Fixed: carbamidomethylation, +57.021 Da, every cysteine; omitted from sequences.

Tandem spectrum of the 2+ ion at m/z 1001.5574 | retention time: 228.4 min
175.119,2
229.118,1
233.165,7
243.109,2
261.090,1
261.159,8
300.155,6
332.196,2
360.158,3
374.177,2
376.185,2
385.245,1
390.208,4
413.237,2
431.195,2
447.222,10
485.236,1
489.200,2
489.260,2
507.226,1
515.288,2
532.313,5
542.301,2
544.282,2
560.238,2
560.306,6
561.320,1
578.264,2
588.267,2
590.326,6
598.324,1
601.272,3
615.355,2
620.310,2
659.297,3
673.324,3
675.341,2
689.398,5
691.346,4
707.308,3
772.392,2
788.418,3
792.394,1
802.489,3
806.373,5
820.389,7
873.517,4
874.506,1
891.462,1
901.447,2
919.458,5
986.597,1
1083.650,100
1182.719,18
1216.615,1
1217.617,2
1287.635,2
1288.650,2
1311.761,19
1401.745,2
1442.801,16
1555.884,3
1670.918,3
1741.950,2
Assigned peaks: 175.12 y1, 390.21 y4, 590.33 y6, 689.40 y7, 873.52 y9, 986.60 y10, 1083.65 y11, 1182.72 y12, 1311.76 y13, 1442.80 y14, 1555.88 y15, 1670.92 y16, 1741.95 y17, 261.16 b2, 332.20 b3, 447.22 b4, 560.31 b5, 691.35 b6, 820.39 b7, 919.46 b8, 542.30 b5-H2O, 901.45 b8-H2O, 233.17 a2, 532.31 a5, 792.39 a7, 891.46 a8, 229.12 internal DL, 261.09 internal ME, 300.16 internal LAD, 360.16 internal DLM, 374.18 internal LME, 413.24 internal LADL, 431.20 internal ADLM, 489.20 internal DLME
Assignment: FLADLMEVPIAIVSLGASR
Probability correct: 99%
Monoisotopic mass: 2001.0969 Da
Mass error: +1.7 ppm
Bond coverage: 13 of 18
Observed mass: 2001.100 Da
Stretches of unproven order: F1-L2, A11-I12, S14-L15, G16-S18

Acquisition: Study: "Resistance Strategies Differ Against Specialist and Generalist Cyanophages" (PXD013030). Proteins were digested with trypsin. Instrument = Q Exactive; fragmentation = HCD.